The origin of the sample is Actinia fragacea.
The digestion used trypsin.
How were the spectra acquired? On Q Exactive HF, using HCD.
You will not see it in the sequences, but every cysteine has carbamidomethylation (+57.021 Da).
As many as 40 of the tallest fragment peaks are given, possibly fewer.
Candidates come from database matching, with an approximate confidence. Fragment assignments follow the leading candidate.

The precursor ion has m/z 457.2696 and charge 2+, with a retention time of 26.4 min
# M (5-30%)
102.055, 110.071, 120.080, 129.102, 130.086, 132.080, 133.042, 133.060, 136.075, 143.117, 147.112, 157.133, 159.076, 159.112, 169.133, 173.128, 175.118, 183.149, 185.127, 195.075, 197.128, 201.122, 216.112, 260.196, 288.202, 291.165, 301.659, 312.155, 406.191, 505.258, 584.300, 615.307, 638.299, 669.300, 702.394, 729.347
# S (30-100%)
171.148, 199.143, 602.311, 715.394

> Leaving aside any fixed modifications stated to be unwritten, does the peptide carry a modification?
No, nothing to report.

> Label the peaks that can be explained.
147.11 y1
291.17 y3
406.19 y4
505.26 y5
602.31 y6
301.66 y6++
715.39 y7
199.14 b2
129.10 y1-H2O
130.09 y1-NH3
584.30 y6-H2O
171.15 a2
169.13 internal-PV-CO
197.13 internal-PV
312.16 internal-PVD

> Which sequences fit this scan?
#1 VVIPVDGSK: very high, 99%